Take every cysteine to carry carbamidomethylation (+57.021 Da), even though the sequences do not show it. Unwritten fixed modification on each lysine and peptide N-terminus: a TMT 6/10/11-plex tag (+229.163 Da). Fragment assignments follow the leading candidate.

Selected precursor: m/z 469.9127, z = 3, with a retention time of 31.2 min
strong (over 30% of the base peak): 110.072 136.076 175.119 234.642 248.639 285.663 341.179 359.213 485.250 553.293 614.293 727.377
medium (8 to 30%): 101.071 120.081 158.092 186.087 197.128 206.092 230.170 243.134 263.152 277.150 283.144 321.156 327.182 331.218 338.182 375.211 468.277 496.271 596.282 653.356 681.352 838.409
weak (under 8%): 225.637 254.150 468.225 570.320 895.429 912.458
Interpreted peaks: b1 at 359.213 | b2++ at 248.639 | y4 at 614.293 | imm H at 110.072 | y1 at 175.119 | b3 at 553.293 | y3 at 485.250 | b4++ at 341.179 | imm Y at 136.076 | y5 at 727.377 | b2 at 496.271 | y2-NH3 at 321.156 | a1 at 331.218 | b4 at 681.352 | b3++ at 277.150 | tag ion at 230.170 | imm Q at 101.071 | y4-H2O at 596.282 | imm F at 120.081 | y2 at 338.182 | y1-NH3 at 158.092 | a2 at 468.277 | int. GQ at 186.087 | a4 at 653.356 | y6-NH3 at 838.409 | int. IE at 243.134 | y3-NH3 at 468.225 | y7 at 912.458 | y7-NH3 at 895.429
Interpretation: EHGQIEFYR (99%)
Mods: only the fixed ones
Calculated mass: 1406.7146 Da
Mass error: +1.2 ppm
Share of listed intensity explained: 74%
Backbone bonds with an ion: 8 of 8
Observed mass: 1406.716 Da
Stretches of unproven order: none

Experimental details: This one is from Rattus norvegicus. Digestion of the proteins employed trypsin. Spectra were acquired by HCD fragmentation; the instrument was Q Exactive.